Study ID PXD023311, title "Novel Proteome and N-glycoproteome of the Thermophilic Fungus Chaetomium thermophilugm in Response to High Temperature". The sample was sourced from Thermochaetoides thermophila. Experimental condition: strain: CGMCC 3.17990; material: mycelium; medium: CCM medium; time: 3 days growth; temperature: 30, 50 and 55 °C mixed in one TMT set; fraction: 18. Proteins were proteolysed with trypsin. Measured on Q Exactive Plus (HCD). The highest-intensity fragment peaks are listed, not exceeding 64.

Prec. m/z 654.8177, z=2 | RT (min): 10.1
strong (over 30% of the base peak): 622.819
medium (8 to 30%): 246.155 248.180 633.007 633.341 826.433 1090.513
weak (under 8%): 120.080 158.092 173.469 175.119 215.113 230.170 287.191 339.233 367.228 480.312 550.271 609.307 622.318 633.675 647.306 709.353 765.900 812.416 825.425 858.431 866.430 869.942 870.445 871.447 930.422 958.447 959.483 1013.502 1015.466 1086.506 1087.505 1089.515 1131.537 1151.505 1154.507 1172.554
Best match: (+229.16)-GPGGGGM(+15.99)GGGFGR
ID confidence: 90%
Lower-ranked matches: none in contention
Modified residues: a TMT 6/10/11-plex tag on the N-terminus and oxidation on M7; Formula: C51[13C]4H86N17[15N]O17S; Residues whose order the peaks leave open: P2-M7, F11-G12
Peaks accounted for: 622.819: parent-CH4SO^2 | 230.170: tag ion | 958.447: y12-CH4SO | 175.119: y1 | 287.191: b1 | 930.422: b10 | 866.430: b10-CH4SO | 158.092: y1-NH3 | 120.080: imm(F) | 1013.502: b11-CH4SO | 550.271: y6 | 215.113: y2-NH3